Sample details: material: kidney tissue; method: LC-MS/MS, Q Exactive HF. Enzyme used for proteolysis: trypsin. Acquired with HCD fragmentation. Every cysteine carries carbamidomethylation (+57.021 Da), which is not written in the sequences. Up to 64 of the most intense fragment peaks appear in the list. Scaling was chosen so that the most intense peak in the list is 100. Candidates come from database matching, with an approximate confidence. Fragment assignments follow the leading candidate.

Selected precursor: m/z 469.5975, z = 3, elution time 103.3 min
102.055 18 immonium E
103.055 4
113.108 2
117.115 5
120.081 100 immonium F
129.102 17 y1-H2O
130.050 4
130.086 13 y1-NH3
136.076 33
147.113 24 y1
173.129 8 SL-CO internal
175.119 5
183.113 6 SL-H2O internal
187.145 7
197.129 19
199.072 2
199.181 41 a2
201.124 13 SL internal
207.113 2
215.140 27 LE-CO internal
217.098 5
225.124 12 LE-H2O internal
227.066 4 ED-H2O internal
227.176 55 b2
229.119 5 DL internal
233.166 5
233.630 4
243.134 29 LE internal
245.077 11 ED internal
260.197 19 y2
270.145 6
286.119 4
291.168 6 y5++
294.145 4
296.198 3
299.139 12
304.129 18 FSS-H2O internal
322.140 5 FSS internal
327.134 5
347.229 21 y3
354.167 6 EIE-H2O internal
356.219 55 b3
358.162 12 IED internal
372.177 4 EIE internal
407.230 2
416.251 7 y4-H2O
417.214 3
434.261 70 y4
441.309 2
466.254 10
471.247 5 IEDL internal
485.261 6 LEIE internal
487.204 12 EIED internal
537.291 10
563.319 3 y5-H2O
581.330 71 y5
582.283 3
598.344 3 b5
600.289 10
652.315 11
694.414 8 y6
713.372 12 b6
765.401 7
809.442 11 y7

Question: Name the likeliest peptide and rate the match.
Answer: {"ILEIEDLFSSLK": 0.99}

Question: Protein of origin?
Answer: Protein PALS1 (PALS1, Q8N3R9), residues 121 to 132.

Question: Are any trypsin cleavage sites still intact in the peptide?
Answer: No missed sites.

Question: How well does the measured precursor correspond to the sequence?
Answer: The mass error is +0.2 ppm, as the calculated m/z is 469.5974.